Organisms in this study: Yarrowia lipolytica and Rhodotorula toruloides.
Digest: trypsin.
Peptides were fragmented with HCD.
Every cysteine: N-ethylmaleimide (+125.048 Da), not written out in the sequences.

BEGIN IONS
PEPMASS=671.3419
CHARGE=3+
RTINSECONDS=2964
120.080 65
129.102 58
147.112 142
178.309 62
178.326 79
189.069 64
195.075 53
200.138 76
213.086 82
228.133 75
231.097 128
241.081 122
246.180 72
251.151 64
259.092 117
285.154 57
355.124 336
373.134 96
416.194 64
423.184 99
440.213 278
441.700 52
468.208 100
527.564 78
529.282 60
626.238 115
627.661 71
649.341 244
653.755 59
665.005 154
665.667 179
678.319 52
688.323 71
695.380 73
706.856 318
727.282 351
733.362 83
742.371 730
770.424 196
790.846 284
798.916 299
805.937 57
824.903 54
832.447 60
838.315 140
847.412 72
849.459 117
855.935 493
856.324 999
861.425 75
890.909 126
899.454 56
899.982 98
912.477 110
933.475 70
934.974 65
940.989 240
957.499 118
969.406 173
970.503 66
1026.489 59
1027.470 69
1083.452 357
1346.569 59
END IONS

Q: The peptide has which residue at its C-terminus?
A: Lysine, K.

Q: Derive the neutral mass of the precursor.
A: 2011.004 Da, calculated as (m/z − 1.00728) × 3.

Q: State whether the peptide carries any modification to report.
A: No, nothing to report.

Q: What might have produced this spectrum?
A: MGLNLADGGHLTHGAYTRK
Certainty: very strong, 99%

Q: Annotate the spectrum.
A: {"y14(2+)": 742.37, "y16(2+)": 855.94, "y13(2+)": 706.86, "y15(2+)": 798.92, "y12(2+)": 649.34, "y18(2+)": 940.99, "prec-NH3(3+)": 665.67, "y1": 147.11, "y17(2+)": 912.48, "y14-H2O(2+)": 733.36, "y6": 695.38, "y16-NH3(2+)": 847.41, "y18(3+)": 627.66, "y8": 933.48, "b2": 189.07, "b4": 416.19, "y7": 832.45, "b5": 529.28, "y1-H2O": 129.10, "internal-GLN": 285.15}